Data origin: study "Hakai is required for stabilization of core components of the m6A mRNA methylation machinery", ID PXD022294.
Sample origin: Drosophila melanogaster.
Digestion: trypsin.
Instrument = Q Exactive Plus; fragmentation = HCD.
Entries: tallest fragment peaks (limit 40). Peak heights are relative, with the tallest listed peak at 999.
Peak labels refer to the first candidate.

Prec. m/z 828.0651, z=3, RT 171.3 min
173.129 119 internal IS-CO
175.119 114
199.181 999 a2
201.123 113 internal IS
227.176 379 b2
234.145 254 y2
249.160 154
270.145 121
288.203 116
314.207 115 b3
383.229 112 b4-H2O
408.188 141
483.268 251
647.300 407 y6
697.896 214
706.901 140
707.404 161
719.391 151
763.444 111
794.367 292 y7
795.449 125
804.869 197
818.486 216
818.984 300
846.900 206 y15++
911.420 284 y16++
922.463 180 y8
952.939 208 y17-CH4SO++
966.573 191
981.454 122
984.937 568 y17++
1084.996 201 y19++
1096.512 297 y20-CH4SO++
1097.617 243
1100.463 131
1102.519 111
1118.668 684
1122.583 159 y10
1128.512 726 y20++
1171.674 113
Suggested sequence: LISSIM[Oxidation]EEC[Nethylmaleimide]GGVSIKFPNSDSK
Estimated confidence: fairly confident
Elemental formula: C106H172N26O38S2
Calculated mass: 2481.1767 Da
Error: -1.3 ppm
Intensity explained: 58%
Bonds covered: 10 of 21
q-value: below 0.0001
Source protein: Drosophila dodeca-satellite protein 1 (Dp1, Q9U982)
Position in protein: 690-711
Taxon: Drosophila melanogaster
Neutral mass: 2481.173 Da